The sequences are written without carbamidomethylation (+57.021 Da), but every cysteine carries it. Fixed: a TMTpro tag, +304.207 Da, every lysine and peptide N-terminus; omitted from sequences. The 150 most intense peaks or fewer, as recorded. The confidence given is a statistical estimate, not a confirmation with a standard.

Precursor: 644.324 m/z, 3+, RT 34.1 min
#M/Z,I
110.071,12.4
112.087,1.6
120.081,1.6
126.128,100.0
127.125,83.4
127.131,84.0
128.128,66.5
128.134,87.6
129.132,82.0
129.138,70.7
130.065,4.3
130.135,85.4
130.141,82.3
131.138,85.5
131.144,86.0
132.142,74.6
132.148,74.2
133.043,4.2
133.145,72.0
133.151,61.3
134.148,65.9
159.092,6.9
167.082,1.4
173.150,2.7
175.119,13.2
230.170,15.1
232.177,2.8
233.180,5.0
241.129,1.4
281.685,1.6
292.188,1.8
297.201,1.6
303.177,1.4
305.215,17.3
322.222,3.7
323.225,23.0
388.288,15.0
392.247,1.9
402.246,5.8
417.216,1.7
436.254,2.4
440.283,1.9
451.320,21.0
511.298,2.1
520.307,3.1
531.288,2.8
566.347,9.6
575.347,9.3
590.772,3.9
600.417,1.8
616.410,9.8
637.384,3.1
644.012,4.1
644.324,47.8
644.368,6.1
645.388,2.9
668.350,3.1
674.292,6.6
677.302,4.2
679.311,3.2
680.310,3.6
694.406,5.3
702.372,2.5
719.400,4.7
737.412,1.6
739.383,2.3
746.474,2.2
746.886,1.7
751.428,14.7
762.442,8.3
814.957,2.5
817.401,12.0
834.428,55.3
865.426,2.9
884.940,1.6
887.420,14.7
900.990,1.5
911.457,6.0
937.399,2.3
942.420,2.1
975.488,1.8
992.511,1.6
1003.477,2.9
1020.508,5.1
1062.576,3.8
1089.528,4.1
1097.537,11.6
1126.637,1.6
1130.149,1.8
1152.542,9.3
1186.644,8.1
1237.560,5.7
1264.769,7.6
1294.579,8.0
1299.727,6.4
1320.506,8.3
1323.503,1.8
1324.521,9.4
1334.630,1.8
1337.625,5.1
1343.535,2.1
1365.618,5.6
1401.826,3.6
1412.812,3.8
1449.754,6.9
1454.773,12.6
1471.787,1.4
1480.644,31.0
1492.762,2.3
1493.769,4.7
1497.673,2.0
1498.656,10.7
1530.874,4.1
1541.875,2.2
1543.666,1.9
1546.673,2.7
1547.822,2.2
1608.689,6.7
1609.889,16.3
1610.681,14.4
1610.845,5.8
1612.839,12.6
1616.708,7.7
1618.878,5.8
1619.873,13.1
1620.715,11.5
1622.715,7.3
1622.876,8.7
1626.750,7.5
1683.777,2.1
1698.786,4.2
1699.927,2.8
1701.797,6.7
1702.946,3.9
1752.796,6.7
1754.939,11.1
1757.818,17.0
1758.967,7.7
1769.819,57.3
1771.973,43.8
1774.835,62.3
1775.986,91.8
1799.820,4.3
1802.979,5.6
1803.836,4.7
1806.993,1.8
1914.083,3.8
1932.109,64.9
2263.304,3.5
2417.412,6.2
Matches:
1. REEDWCGGADK (99%)
Modifications: only the fixed ones | Chemical formula: C69[13C]14H129N19[15N]4O27S | Calculated monoisotopic mass: 1929.9500 Da | Intensity explained: 64% | Protein match: Triple functional domain protein (Trio, F1M0Z1) | Position in protein: 1036-1046 | Organism: Rattus norvegicus | Measured neutral mass: 1929.950 Da | Stretches of unproven order: R1-E3
Ion assignments:
m/z 112.09: imm(R-NH3)
m/z 126.13: reporter
m/z 127.13: reporter
m/z 127.13: reporter
m/z 128.13: reporter
m/z 128.13: reporter
m/z 129.13: reporter
m/z 129.14: reporter
m/z 130.14: reporter
m/z 130.14: reporter
m/z 131.14: reporter
m/z 131.14: reporter
m/z 132.14: reporter
m/z 132.15: reporter
m/z 133.04: imm(C(cam))
m/z 133.15: reporter
m/z 133.15: reporter
m/z 134.15: reporter
m/z 159.09: imm(W)
m/z 305.22: cleaved tag
m/z 451.32: y1
m/z 566.35: y2
m/z 590.77: b6++
m/z 637.38: y3
m/z 644.32: parent+++
m/z 694.41: y4
m/z 702.37: b3-NH3
m/z 719.40: b3
m/z 751.43: y5
m/z 817.40: b4-NH3
m/z 834.43: b4
m/z 911.46: y6
m/z 992.51: a5
m/z 1003.48: b5-NH3
m/z 1020.51: b5
m/z 1097.54: y7
m/z 1237.56: b7
m/z 1294.58: b8
m/z 1337.63: a9
m/z 1365.62: b9
m/z 1480.64: b10

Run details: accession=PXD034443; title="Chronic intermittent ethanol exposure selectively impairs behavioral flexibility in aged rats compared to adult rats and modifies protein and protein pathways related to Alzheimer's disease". Organism of origin: Rattus norvegicus. Conditions of this sample: material: hippocampus; time: young adult (8 weeks old at start); tmt mix: ethanol gavage and water gavage rats; fraction: 15. The peptides come from proteins digested with trypsin. The measurements were made on Q Exactive HF.